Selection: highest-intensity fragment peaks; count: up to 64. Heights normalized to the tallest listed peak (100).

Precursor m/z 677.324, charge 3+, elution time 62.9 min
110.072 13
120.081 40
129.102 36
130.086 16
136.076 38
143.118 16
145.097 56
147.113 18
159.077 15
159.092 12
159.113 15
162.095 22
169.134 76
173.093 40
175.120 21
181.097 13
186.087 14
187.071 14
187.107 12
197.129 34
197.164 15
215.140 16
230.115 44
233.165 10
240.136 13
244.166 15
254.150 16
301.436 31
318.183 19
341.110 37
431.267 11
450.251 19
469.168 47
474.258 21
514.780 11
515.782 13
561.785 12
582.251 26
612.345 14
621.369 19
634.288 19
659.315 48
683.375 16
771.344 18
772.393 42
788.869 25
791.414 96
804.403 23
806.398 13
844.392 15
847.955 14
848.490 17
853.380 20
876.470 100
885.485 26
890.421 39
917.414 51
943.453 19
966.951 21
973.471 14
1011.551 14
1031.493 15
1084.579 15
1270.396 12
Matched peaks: {"147.11": "y1", "474.26": "y4", "634.29": "y5", "771.34": "y6", "1031.49": "y8", "788.87": "y13++", "853.38": "y14++", "917.41": "y16++", "966.95": "y17++", "197.13": "b2", "254.15": "b3", "129.10": "y1-H2O", "130.09": "y1-NH3", "844.39": "y14-H2O++", "169.13": "a2", "110.07": "imm. H", "120.08": "imm. F"}
Top candidate: PVGAEGSIC[Carbamidomethyl]QLFHC[Carbamidomethyl]PTEK, secure
Mods: carbamidomethylation on C9 and carbamidomethylation on C14
Theoretical neutral mass: 2028.9397 Da
Matched intensity: 28%
Cleavages seen: 10 of 17
Taxon: Danio rerio
Measured neutral mass: 2028.950 Da

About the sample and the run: The specimen is from Danio rerio. Label-free proteomics of the zebrafish gastrointestinal tract to identify proteins underlying sexual dimorphism in digestion, absorption and drug metabolism. Sample conditions: material: gastrointestinal tract. The peptides come from proteins digested with trypsin. The measurements used Q Exactive HF as the mass spectrometer and HCD for fragmentation.